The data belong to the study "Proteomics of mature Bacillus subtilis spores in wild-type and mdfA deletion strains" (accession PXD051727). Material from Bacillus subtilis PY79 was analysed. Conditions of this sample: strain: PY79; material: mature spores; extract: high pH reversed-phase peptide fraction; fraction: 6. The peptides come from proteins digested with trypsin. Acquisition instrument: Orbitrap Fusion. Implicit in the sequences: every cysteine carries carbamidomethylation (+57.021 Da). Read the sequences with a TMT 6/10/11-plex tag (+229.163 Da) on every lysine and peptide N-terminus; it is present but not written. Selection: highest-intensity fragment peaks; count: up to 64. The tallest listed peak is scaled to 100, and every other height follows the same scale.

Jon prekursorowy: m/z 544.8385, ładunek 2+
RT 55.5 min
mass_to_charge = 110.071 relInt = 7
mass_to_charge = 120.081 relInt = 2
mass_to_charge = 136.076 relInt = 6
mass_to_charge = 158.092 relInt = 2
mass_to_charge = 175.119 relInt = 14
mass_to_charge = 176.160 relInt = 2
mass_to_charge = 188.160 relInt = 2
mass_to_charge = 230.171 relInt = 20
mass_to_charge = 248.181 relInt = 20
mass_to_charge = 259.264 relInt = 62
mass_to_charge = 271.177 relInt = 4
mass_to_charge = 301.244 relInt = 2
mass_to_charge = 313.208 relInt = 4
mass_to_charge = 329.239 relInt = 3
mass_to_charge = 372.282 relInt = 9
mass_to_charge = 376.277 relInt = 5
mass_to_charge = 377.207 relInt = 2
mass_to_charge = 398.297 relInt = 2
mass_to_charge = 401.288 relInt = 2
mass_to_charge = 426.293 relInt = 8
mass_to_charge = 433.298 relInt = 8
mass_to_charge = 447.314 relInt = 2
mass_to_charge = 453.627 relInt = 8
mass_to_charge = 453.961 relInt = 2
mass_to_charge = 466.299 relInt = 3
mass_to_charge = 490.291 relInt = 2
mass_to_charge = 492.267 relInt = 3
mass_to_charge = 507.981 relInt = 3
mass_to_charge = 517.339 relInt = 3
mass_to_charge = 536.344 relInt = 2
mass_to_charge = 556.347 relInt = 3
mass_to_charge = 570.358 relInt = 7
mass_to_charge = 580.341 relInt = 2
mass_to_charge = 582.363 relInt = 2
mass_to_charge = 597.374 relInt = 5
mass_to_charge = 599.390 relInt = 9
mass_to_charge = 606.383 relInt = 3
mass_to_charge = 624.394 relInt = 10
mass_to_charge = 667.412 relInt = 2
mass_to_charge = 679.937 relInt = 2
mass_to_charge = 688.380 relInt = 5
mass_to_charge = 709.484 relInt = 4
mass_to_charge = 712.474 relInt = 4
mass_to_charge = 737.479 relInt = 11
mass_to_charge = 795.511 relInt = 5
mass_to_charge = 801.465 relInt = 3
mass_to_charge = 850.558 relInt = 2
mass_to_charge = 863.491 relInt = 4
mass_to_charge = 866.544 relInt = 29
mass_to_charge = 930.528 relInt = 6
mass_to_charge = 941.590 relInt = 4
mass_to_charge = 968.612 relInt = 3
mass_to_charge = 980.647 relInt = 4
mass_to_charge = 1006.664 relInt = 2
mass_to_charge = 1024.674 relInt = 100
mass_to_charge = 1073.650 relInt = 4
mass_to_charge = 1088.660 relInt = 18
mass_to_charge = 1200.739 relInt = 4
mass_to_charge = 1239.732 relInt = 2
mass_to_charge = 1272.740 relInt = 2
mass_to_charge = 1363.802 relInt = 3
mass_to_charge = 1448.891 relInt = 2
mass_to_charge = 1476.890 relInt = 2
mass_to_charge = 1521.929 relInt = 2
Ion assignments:
mz,ion
230.17,whole tag
175.12,y1
737.48,b5-CH4SO
624.39,b4-CH4SO
599.39,y5
426.29,b2-CH4SO
712.47,y6
271.18,y2-NH3
850.56,b6-CH4SO
582.36,y5-NH3
490.29,b2
401.29,y3
158.09,y1-NH3
377.21,b1
ID: M(+15.99)IPTIIR, probability 0.90
Modified residues: oxidation on M1 | Molecular formula: C46[13C]4H90N11[15N]O12S | Error: -0.2 ppm | Cleavages seen: 4 of 6 | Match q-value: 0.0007 | Protein match: dTDP-glucose 4,6-dehydratase (rfbB, P39630) | Position in protein: 191-197 | Protein's organism: Bacillus subtilis